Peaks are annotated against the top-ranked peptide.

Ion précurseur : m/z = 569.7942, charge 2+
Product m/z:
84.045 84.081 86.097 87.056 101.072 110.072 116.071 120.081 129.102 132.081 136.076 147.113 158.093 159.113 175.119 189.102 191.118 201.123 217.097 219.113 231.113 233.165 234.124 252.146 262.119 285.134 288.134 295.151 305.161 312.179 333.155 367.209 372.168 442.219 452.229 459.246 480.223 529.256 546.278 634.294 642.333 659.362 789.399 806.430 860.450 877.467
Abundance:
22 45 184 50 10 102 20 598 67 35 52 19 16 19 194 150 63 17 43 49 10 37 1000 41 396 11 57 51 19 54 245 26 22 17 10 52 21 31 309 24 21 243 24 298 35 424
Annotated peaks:
mz,ion
175.12,y1
312.18,y2
459.25,y3
546.28,y4
659.36,y5
806.43,y6
877.47,y7
262.12,b2
333.16,b3
480.22,b4
158.09,y1-NH3
295.15,y2-NH3
442.22,y3-NH3
529.26,y4-NH3
642.33,y5-NH3
789.40,y6-NH3
87.06,a1
234.12,a2
305.16,a3
452.23,a4
191.12,int FA-CO
201.12,int IS
219.11,int FA
285.13,int FH
372.17,int SFH
86.10,immonium L/I
110.07,immonium H
120.08,immonium F
Top hit: (cam)-GFAFISFHR
Certainty: 0.70
Competing matches: none found
Neutral mass: 1137.574 Da

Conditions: The sample was sourced from Homo sapiens. Digestion: trypsin. Instrument: Q Exactive HF (fragmentation by HCD).